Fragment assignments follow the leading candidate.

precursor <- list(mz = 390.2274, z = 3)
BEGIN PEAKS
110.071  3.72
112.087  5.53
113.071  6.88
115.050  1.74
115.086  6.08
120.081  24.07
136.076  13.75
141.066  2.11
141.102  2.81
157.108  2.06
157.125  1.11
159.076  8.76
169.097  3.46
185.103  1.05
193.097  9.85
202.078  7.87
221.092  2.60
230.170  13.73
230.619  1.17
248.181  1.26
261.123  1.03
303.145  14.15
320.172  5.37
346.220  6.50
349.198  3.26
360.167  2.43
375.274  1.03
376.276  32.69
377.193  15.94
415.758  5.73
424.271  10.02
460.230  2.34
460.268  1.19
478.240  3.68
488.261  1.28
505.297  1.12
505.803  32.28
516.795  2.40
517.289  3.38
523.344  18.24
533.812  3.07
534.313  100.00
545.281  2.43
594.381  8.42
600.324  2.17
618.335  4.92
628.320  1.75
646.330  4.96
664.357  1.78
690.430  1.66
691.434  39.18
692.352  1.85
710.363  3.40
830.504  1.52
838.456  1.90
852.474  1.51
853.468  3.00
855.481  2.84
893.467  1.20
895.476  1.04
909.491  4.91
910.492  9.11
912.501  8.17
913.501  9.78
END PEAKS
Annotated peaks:
Imm-R-17 112.087
Imm-F 120.081
Imm-Y 136.076
b2-18 141.066
PA-28 internal 141.102
b2 159.076
PA internal 169.097
GY-28 internal 193.097
GY internal 221.092
intact tag 230.170
b4-18(2+) 230.619
YR internal 320.172
y4(2+) 346.220
y1 376.276
GYR internal 377.193
y5-17(2+) 415.758
y5(2+) 424.271
b4-18 460.230
b4 478.240
YRPA internal 488.261
y6(2+) 505.803
y2 523.344
y7(2+) 534.313
y3 594.381
a6 618.335
b6-18 628.320
b6 646.330
y4 691.434
y5-17 830.504
Likeliest peptide: TGYRPAFK(+229.16)
Confidence: confident
PTMs: a TMT 6/10/11-plex tag on K8; Molecular formula: C52[13C]4H86N13[15N]O13; Theoretical neutral mass: 1167.6603 Da; Precursor error: +0.0 ppm; Share of listed intensity explained: 76%; Bond coverage: 7 of 7; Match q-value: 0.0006; Precursor neutral mass: 1167.660 Da; Residues the ladder does not order: none

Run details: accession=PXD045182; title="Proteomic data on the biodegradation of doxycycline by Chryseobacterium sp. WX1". This one is from Chryseobacterium sp. P567. Conditions of this sample: strain: WX1; material: cells; time: 24 h; medium: doxycycline degradation medium. Digestion protease: trypsin. Acquired on Orbitrap Exploris 480 with HCD.